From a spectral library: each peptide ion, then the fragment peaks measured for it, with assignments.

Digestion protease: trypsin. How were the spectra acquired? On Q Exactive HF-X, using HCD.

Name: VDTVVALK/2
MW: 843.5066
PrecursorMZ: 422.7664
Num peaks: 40
129.104 26 y1-H2O
130.088 14 y1-NH3
136.077 17
143.120 21 int(VA-CO)
147.115 29 y1
169.099 43
171.115 15 int(VA)
173.131 31 int(TV-CO)
175.121 35
187.110 65 a2
201.126 24 int(TV)
215.105 61 b2
260.200 29 y2
274.191 24
298.143 20 b3-H2O
300.195 16 int(TVV)
316.154 20 b3
319.115 42
331.238 45 y3
371.234 24 int(TVVA)
372.727 19
387.276 67
401.293 10
415.224 14 b4
430.307 54 y4
432.201 37
468.250 14
472.292 12
473.296 13
486.262 21
500.360 12
516.320 15
529.378 24 y5
630.426 87 y6
644.381 20
673.415 18
727.444 37 y7-H2O
731.414 52
744.452 10
745.454 100 y7
Estimated confidence: 99%

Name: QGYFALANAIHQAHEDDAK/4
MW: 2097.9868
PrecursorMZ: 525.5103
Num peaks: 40
110.073 20 imm. H
120.082 100 imm. F
129.104 24 y1-H2O
130.088 10 y1-NH3
136.077 51 imm. Y
147.115 19 y1
157.136 35 int(AL-CO)
185.131 21 int(AL)
186.090 25 b2
189.089 29
191.120 10 int(FA-CO)
200.142 11 y2-H2O
217.084 31
218.153 61 y2
219.116 13 int(FA)
257.128 13 int(ANA)
283.148 12
288.123 16
300.928 10
349.156 10 b3
451.202 11
478.214 13 b4-H2O
479.201 15 b4-NH3
549.252 36 b5-H2O
550.242 18 b5-NH3
582.283 16 y10 2+
601.770 10
617.802 14 y11 2+
650.359 23
662.338 15 b6-H2O
674.826 31 y12 2+
701.829 11 y13-NH3 2+
710.343 50 y13 2+
763.444 12
766.887 15 y14 2+
785.351 16 y7
833.321 10
834.484 32
913.415 13 y8
1050.474 17 y9
Estimated confidence: 99%

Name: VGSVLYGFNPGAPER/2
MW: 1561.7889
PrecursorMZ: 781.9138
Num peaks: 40
104.054 14
120.082 19 imm. F
136.077 38 imm. Y
157.099 7 b2
175.121 9 y1
185.167 7 int(VL-CO)
201.126 8
213.163 8 int(VL)
226.121 28 b3-H2O
229.121 17
234.148 14
244.132 28 b3
244.169 8
249.163 30 int(LY-CO)
277.158 15 int(LY)
297.196 17
315.206 14 a4
325.191 21 b4-H2O
333.217 8
339.206 12
343.201 11 b4
357.218 25 int(GSVL)
401.220 29 y3
411.266 8
428.292 12 a5
438.276 8 b5-H2O
456.287 7 b5
502.273 7
626.333 52 y6
643.371 14
676.830 7
740.377 24 y7
821.455 9
853.451 25
887.447 20 y8
944.470 97 y9
984.519 10
1107.534 100 y10
1202.594 9
1220.618 43 y11
Estimated confidence: 99%

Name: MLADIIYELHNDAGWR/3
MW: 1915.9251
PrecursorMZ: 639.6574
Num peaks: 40
104.054 23 imm. M
110.073 4 imm. H
120.082 12
136.077 10 imm. Y
172.117 26
175.121 8 y1
199.183 5 int(II-CO)
201.126 5
217.140 100 a2
227.178 4 int(II)
244.168 7
245.135 33 b2
249.163 4
255.079 5
293.117 4 int(YE)
300.159 28 int(LAD)
300.937 8
316.173 7 b3
342.204 4 int(DII)
385.249 6
406.201 5 int(IYE)
413.246 11 int(LADI)
428.203 8 y7 2+
429.241 3
431.200 6 b4
484.742 5 y8 2+
489.262 17 y4
604.295 4 y5
630.797 20 y10 2+
687.341 16 y11 2+
718.336 15 y6
743.887 7 y12 2+
801.400 10 y13 2+
836.919 23 y14 2+
855.395 26 y7
875.485 6
893.469 8 y15 2+
968.484 14 y8
1097.518 12 y9
1260.591 21 y10
Estimated confidence: 99%